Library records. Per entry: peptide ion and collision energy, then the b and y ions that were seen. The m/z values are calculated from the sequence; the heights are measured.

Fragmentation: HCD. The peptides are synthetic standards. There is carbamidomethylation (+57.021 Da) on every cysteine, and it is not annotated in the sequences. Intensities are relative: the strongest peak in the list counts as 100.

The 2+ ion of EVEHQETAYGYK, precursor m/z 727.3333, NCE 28
147.113 30 y(1)
229.118 12 b(2)
310.176 20 y(2)
358.161 4 b(3)
367.198 40 y(3)
495.220 19 b(4)
530.261 22 y(4)
548.757 100 y(9)^2
572.749 5 b(10)^2
601.298 13 y(5)
613.278 55 y(10)^2
623.278 16 b(5)
662.812 21 y(11)^2
702.346 21 y(6)
752.321 13 b(6)
831.388 43 y(7)
853.369 6 b(7)
924.406 16 b(8)
959.447 58 y(8)
1087.469 13 b(9)
1096.506 26 y(9)
1144.491 24 b(10)
1225.548 17 y(10)
1307.554 12 b(11)

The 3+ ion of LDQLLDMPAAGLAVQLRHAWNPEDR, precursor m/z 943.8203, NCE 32
175.119 36 y(1)
229.118 12 b(2)
290.146 9 y(2)
357.177 55 b(3)
470.261 22 b(4)
516.241 6 y(4)
583.345 3 b(5)
630.284 3 y(5)
698.372 5 b(6)
711.355 2 y(11)^2
796.408 3 y(13)^2
816.363 2 y(6)
829.412 3 b(7)
881.461 8 y(15)^2
887.401 2 y(7)
916.979 7 y(16)^2
952.498 7 y(17)^2
1001.024 100 y(18)^2
1024.459 4 y(8)
1066.545 57 y(19)^2
1100.588 1 b(20)^2
1124.058 52 y(20)^2
1157.610 2 b(21)^2
1180.600 34 y(21)^2
1237.142 14 y(22)^2
1238.645 3 b(12)

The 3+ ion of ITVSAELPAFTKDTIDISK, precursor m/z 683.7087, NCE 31
147.113 19 y(1)
215.139 64 b(2)
234.145 27 y(2)
347.229 17 y(3)
462.256 12 y(4)
472.277 6 b(5)
584.316 6 y(10)^2
619.835 3 y(11)^2
668.361 100 y(12)^2
676.388 7 y(6)
724.903 32 y(13)^2
789.425 24 y(14)^2
791.415 10 y(7)
824.943 26 y(15)^2
868.459 71 y(16)^2
917.993 42 y(17)^2
919.509 13 y(8)
968.517 16 y(18)^2
1020.557 11 y(9)
1167.626 6 y(10)
1238.663 8 y(11)
1335.715 50 y(12)

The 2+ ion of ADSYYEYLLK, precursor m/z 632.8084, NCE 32
147.113 17 y(1)
187.071 47 b(2)
260.197 24 y(2)
274.103 20 b(3)
373.281 14 y(3)
414.729 2 y(6)^2
437.167 2 b(4)
496.260 3 y(7)^2
536.344 26 y(4)
665.387 34 y(5)
828.450 100 y(6)
892.336 1 b(7)
991.513 25 y(7)
1078.546 32 y(8)
1193.573 7 y(9)